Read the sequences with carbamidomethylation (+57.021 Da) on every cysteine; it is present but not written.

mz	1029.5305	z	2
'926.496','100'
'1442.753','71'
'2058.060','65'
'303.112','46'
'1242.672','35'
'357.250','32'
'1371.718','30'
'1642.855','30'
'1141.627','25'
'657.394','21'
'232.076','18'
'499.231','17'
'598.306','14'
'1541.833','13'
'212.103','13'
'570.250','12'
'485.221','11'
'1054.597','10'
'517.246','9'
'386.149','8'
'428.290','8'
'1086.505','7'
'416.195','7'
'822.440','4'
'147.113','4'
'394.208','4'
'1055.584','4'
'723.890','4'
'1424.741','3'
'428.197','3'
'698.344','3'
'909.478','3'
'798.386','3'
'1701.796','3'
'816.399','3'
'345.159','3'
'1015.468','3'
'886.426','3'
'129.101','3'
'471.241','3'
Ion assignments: y1 = 147.113, y3 = 357.250, y4 = 428.290, y6 = 657.394, y9 = 926.496, y10 = 1054.597, y11 = 1141.627, y12 = 1242.672, y13 = 1371.718, y14 = 1442.753, y15 = 1541.833, y16 = 1642.855, b2 = 232.076, b3 = 303.112, b4 = 416.195, b5 = 517.246, b8 = 816.399, b17 = 1701.796, y1-H2O = 129.101, y9-NH3 = 909.478, y14-H2O = 1424.741, b5-H2O = 499.231, b6-H2O = 598.306, b8-H2O = 798.386, precursor = 2058.060, int(CAL) = 345.159, int(PGDTQA) = 570.250
Top hit: ACALTVAETSKPGDTQAPLK, 0.99
Error: +0.1 ppm; Bond coverage: 14 of 19; Source protein: Succinate dehydrogenase [ubiquinone] flavoprotein subunit, mitochondrial (LOC113493067, A0A7E5VEH7); Residues: 458-477; Residues whose order the peaks leave open: A1-C2, P12-D14, T15-Q16, P18-L19

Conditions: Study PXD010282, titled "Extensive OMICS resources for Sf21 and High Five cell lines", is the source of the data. The study's record names Spodoptera frugiperda and Trichoplusia ni. Sample details: strain: High Five; material: cells; extract: tryptic peptides, high pH reversed-phase prefractionated; method: MaxQuant Andromeda peak list, HCD FTMS. Protein cleavage by trypsin. Fragments with a clear isotope pattern were recalculated as singly charged ions.